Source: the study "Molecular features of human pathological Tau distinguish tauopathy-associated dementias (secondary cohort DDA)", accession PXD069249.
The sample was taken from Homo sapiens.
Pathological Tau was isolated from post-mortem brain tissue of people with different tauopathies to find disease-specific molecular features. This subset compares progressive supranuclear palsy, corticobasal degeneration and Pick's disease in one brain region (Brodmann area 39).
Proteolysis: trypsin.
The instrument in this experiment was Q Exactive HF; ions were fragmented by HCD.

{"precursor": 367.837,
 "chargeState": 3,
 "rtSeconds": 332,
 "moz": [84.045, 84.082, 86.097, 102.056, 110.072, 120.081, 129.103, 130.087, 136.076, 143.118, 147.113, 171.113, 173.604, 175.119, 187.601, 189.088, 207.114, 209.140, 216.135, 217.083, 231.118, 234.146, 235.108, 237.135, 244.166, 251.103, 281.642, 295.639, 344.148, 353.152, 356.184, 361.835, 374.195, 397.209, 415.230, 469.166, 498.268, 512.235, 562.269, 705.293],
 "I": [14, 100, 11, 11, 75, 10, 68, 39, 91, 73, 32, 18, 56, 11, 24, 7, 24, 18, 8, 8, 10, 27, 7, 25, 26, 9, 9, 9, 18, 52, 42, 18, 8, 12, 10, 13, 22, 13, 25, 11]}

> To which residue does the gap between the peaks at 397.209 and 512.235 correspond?
The interval measures 115.026 and matches aspartate (D), residue mass 115.027.

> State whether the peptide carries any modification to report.
No modifications to list.

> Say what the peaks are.
147.11 = y1, 234.15 = y2, 397.21 = y3, 512.24 = y4, 237.14 = b2, 374.20 = b3, 187.60 = b3²⁺, 231.12 = b4²⁺, 295.64 = b5²⁺, 705.29 = b6, 353.15 = b6²⁺, 129.10 = y1-H2O, 130.09 = y1-NH3, 216.14 = y2-H2O, 356.18 = b3-H2O, 344.15 = b6-H2O²⁺, 209.14 = a2, 361.84 = parent-H2O³⁺, 189.09 = int SE-CO, 217.08 = int SE, 251.10 = int YS, 469.17 = int HSED, 84.05 = immonium E-H2O, 84.08 = immonium K-NH3, 102.06 = immonium E, 110.07 = immonium H, 136.08 = immonium Y

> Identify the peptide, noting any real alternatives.
HVHSEDYSK (prob. 0.99)

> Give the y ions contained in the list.
y1, y2, y3 and y4.

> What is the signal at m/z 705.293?
You are looking at b6 at m/z 705.293, which corresponds to the first 6 residues (HVHSED), charge 1+.

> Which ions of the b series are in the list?
b2, b3, b4, b5 and b6.